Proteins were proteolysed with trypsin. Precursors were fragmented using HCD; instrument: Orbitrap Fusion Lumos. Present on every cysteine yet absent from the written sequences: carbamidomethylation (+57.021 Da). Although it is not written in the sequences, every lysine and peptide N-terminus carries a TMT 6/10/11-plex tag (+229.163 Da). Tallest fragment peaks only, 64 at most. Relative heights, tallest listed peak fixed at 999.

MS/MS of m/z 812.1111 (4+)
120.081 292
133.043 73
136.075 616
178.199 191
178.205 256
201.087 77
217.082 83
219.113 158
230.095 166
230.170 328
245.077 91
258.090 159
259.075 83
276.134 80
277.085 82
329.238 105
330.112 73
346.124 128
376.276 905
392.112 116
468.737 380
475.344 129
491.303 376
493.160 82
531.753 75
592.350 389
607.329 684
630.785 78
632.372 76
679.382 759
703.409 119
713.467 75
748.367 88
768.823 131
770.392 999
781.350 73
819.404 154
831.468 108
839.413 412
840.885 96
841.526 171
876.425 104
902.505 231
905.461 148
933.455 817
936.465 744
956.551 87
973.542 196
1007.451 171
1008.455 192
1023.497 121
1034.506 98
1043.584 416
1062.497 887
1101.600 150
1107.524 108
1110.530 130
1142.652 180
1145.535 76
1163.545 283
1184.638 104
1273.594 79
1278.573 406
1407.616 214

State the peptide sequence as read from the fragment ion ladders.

Precursor: m/z 812.1111; charge: 4+; neutral mass: 3244.415 Da.

Here is the y series, read from the C-terminus and starting from water plus a proton (19.018):
y1 376.276: +357.258 = K(+229.16)
y2 491.303: +115.027 = D
y3 592.350: +101.047 = T
y4 679.382: +87.032 = S
y5 839.413: +160.031 = C(+57.02)
y6 936.465: +97.052 = P
y7 1023.497: +87.032 = S
y8 1110.530: +87.033 = S
y9 1273.594: +163.064 = Y
Gap from the last y ion to MH+: 1971.83 = a stretch that the mass alone does not identify

Starting from a proton (1.007), the b series reads from the N-terminus:
b1 329.238: +328.231 = V with the terminal +229.16
b3 607.329: +278.091 = a mass that would fit D + Y, or F + M, or M + M(+15.99)
b4 770.392: +163.063 = Y
b5 933.455: +163.063 = Y
b6 1062.497: +129.042 = E
b7 1163.545: +101.048 = T
b8 1278.573: +115.028 = D
b9 1407.616: +129.043 = E

The complement of y 1273.594 lies 565.22 from b 1407.616: a stretch that the mass alone does not identify

These steps get as far as V<278.091>YYETDE<565.22>YSSPCSTDK, leaving the gaps open.

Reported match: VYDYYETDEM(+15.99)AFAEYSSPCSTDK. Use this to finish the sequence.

The gap of 278.091 is YD, calculated 278.090.
The gap of 565.22 is M(+15.99)AFAE, calculated 565.221.
Total: 3244.415 Da calculated, 3244.415 Da from the precursor.

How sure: 99%
Fragment ions: 120.081 imm(F) | 133.043 imm(C(cam)) | 136.075 imm(Y) | 201.087 internal-AE | 217.082 internal-TD | 219.113 internal-AF | 230.095 internal-PC-CO | 230.170 cleaved tag | 245.077 internal-DE | 258.090 internal-PC | 259.075 internal-EM(+15.99)-H2O | 277.085 internal-EM(+15.99) | 329.238 b1+ | 346.124 internal-ETD | 376.276 y1+ | 392.112 internal-DEM(+15.99) | 468.737 y6++ | 491.303 y2+ | 493.160 internal-TDEM(+15.99) | 592.350 y3+ | 607.329 b3+ | 679.382 y4+ | 770.392 b4+ | 839.413 y5+ | 905.461 a5+ | 933.455 b5+ | 936.465 y6+ | 1023.497 y7+ | 1034.506 a6+ | 1062.497 b6+ | 1110.530 y8+ | 1145.535 b7-H2O+ | 1163.545 b7+ | 1273.594 y9+ | 1278.573 b8+ | 1407.616 b9+